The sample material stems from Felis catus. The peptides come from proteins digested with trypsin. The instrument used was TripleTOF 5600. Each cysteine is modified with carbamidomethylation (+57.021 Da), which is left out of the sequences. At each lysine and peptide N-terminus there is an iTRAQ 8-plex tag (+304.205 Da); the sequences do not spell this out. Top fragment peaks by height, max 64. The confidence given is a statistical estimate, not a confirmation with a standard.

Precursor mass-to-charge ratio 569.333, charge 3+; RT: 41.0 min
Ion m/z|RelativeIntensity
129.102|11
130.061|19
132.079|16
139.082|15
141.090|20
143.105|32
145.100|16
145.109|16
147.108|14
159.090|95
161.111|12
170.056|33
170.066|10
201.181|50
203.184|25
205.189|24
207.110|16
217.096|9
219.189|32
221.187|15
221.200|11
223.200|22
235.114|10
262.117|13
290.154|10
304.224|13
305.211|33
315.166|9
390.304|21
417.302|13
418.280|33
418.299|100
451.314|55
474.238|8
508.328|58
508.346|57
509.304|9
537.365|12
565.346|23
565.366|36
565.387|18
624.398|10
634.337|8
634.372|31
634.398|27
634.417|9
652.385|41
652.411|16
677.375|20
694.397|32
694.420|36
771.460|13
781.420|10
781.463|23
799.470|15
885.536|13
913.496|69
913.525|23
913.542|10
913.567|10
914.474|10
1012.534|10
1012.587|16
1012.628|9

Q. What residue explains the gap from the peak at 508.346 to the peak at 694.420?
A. That is a gap of 186.074, so it matches tryptophan (W) (residue mass 186.079).

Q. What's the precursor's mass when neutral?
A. Computed: 1704.977 Da. Method: (m/z − 1.00728) × 3.

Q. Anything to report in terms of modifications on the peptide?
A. Modifications to report: none.

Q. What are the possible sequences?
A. IFSFNVWGK - 0.99

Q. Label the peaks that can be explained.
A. y1 = 451.31; y2 = 508.35; y3 = 694.42; b1 = 418.30; b2 = 565.37; b3 = 652.39; b4 = 799.47; b5 = 913.50; b6 = 1012.59; b3-H2O = 634.40; b4-H2O = 781.46; a1 = 390.30; a2 = 537.37; a3 = 624.40; internal-FN = 262.12; immonium W = 159.09; cleaved tag = 305.21